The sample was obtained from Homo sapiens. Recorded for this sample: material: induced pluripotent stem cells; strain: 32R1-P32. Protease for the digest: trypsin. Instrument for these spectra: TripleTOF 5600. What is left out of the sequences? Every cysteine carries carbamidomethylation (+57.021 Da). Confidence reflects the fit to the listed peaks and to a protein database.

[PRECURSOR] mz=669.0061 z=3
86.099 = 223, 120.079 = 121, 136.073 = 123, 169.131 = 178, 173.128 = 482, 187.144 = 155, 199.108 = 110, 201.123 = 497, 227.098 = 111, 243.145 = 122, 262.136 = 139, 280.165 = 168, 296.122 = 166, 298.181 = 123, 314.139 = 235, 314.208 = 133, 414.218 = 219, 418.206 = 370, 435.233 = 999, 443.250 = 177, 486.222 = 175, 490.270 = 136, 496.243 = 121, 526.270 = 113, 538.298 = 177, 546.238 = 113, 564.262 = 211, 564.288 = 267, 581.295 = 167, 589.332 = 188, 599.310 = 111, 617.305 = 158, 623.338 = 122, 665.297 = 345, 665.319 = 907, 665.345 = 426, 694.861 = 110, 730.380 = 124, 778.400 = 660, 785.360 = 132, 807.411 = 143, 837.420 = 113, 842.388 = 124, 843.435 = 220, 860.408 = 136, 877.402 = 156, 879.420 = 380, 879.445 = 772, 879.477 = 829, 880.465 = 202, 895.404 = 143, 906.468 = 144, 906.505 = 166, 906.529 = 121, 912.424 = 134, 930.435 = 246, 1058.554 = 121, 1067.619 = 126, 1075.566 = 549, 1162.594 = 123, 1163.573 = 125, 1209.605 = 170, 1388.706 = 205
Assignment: TVIESSPESPVTITEPYR
P(correct): 0.99
Runners-up: none in contention
Theoretical neutral mass: 2004.0052 Da
Precursor error: -4.3 ppm
Intensity explained: 52%
Cleavages seen: 11 of 17
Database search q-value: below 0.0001
Protein match: Gem-associated protein 5 (GEMIN5, Q8TEQ6)
Species: Homo sapiens
Observed mass: 2003.996 Da
Residues the ladder does not order: T1-V2, P7-E8, P10-V11, P16-R18
What each peak is:
ion	m/z
y3	435.233
y5	665.319
y7	879.445
y6	778.400
y9	1075.566
b2	201.123
a2	173.128
y3-NH3	418.206
y4	564.288
b9	930.435
L/I immonium	86.099
y12	1388.706
b4	443.250
y9^2	538.298
b12-H2O	1209.605
b6	617.305
b9-H2O	912.424
b3	314.208
Y immonium	136.073
y10	1162.594
y9-NH3	1058.554
y15-H2O^2	837.420
b6-H2O	599.310
y12^2	694.861